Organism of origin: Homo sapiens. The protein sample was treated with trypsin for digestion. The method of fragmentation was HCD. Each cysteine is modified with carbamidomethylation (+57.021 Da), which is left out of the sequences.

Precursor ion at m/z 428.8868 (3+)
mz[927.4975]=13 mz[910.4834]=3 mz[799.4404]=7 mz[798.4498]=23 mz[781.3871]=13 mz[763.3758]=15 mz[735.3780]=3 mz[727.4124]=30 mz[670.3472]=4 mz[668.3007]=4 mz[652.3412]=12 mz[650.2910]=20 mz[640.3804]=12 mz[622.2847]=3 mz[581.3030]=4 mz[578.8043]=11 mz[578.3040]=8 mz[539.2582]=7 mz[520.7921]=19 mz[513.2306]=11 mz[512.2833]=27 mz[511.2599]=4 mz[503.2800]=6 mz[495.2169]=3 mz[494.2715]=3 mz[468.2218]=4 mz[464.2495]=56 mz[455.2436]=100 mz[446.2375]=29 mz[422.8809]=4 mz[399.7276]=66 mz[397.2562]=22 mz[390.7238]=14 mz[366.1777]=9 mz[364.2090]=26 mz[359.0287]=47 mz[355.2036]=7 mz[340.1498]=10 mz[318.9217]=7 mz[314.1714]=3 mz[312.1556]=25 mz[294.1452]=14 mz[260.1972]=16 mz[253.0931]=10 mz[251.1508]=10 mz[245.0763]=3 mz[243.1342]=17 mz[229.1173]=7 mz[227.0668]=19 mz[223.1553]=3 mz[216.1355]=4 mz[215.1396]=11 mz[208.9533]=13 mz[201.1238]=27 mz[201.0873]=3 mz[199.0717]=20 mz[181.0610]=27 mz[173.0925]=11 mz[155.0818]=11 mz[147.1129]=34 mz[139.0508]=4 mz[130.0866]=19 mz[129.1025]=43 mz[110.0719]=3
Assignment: EDIEASKDHLK
Probability correct: 0.99
PTMs: none
Monoisotopic mass: 1283.6357 Da
Bonds covered: 10 of 10
Organism: Homo sapiens
Stretches of unproven order: none
Fragment ions: {"y8-H2O++": 455.2436, "y7++": 399.7276, "y8++": 464.2495, "y1-H2O": 129.1025, "y1": 147.1129, "y6": 727.4124, "int. DI-CO": 201.1238, "y4": 512.2833, "y6++": 364.2090, "y7": 798.4498, "y3": 397.2562, "y1-NH3": 130.0866, "y9++": 520.7921, "b2-H2O": 227.0668, "int. IE": 243.1342, "y2": 260.1972, "y7-H2O++": 390.7238, "y8": 927.4975, "y5": 640.3804, "int. EA-CO": 173.0925, "y10++ isotope": 578.8043, "int. IE-CO": 215.1396, "b9++": 513.2306, "int. HL": 251.1508, "int. DH": 253.0931, "b3-H2O": 340.1498, "int. DHL": 366.1777, "y10++": 578.3040, "y6-H2O++": 355.2036, "int. DI": 229.1173, "int. SK": 216.1355, "p-H2O+++": 422.8809, "int. SKDH": 468.2218, "Imm-H": 110.0719, "b2": 245.0763, "int. IEA": 314.1714, "int. HL-CO": 223.1553, "int. EA": 201.0873, "y4-H2O": 494.2715}